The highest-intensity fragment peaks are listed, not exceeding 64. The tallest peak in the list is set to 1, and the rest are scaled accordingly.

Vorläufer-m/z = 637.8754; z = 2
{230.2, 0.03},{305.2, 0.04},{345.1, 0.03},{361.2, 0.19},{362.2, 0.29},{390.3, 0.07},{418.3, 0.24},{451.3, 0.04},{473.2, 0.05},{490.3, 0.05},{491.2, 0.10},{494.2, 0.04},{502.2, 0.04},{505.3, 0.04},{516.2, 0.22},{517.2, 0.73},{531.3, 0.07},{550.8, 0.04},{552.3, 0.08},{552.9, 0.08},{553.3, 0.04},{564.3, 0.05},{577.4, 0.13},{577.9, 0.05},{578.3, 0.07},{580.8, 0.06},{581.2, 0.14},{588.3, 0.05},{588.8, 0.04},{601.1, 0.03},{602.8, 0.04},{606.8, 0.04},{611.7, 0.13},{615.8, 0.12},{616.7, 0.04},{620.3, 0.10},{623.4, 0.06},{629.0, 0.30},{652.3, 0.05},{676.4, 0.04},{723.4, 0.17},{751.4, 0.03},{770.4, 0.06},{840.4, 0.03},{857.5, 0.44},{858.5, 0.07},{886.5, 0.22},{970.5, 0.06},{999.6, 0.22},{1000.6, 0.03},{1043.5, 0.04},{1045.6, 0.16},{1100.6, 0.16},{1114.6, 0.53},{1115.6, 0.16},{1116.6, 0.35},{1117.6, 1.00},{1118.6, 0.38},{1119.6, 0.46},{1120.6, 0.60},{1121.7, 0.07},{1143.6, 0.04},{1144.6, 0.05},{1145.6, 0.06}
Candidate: [TMTpro]-ISFAYLTR
Conf.: 99%
Modifications: a TMTpro tag on the N-terminus; Elemental formula: C54[13C]7H96N12[15N]2O15; Monoisotopic mass: 1273.7355 Da; Precursor mass error: +0.6 ppm; Cleavages seen: 7 of 7; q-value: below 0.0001; Taxon: Streptomyces formicae; Measured neutral mass: 1273.736 Da
Annotation: 390.3 -> a1; 418.3 -> b1; 505.3 -> b2; 552.3 -> y4; 623.4 -> y5; 629.0 -> precursor-H2O 2+; 652.3 -> b3; 723.4 -> b4; 770.4 -> y6; 840.4 -> y7-NH3; 857.5 -> y7; 886.5 -> b5; 999.6 -> b6; 1000.6 -> b6 13C; 1100.6 -> b7

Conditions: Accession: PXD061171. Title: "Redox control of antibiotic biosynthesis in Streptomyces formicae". Source species: Streptomyces formicae. Sample conditions: material: whole-cell biomass; medium: SFM agar; time: 5 days growth. Digest: trypsin. Acquired on Orbitrap Eclipse with CID. Fragments were measured at unit resolution, so match them within 0.5 m/z.